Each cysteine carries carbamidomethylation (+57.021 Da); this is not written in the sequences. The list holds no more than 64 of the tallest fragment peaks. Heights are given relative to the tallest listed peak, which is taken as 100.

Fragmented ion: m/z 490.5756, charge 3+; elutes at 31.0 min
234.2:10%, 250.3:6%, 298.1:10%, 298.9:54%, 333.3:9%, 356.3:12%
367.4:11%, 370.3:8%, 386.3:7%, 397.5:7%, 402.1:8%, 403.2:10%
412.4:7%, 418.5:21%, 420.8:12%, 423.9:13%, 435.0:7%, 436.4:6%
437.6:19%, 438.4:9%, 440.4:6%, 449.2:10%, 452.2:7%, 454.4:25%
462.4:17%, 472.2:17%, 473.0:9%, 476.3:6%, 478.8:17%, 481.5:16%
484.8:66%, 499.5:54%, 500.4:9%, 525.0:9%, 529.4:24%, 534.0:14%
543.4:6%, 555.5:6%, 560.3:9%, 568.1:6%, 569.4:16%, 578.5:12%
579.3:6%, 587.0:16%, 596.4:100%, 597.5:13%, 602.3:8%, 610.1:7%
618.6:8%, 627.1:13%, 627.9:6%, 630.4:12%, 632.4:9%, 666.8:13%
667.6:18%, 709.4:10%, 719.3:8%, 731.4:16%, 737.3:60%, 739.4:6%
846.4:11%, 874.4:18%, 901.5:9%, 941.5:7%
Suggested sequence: HCSSPPAHPPGVAR (confident, 99%)
Molecular formula: C62H96N22O18S
Theoretical neutral mass: 1468.6994 Da
Error: +3.8 ppm
Intensity explained: 49%
Cleavages seen: 9 of 13
Species: Pogona vitticeps
Observed mass: 1468.705 Da
Matched peaks: 402.1 y4 | 250.3 y5 2+ | 596.4 y6 | 298.9 y6 2+ | 367.4 y7 2+ | 901.5 y9 | 543.4 y11 2+ | 587.0 y12 2+ | 666.8 y13 2+ | 298.1 b2 | 472.2 b4 | 569.4 b5 | 737.3 b7 | 874.4 b8 | 719.3 b7-H2O | 499.5 y10 2+ or y5 | 484.8 prec-H2O 3+ | 597.5 y6 M+1

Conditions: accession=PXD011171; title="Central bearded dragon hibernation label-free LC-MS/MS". The origin of the sample is Pogona vitticeps. The protease used was trypsin. Source instrument: Orbitrap Fusion Lumos. MS2 resolution: low (0.5 m/z tolerance).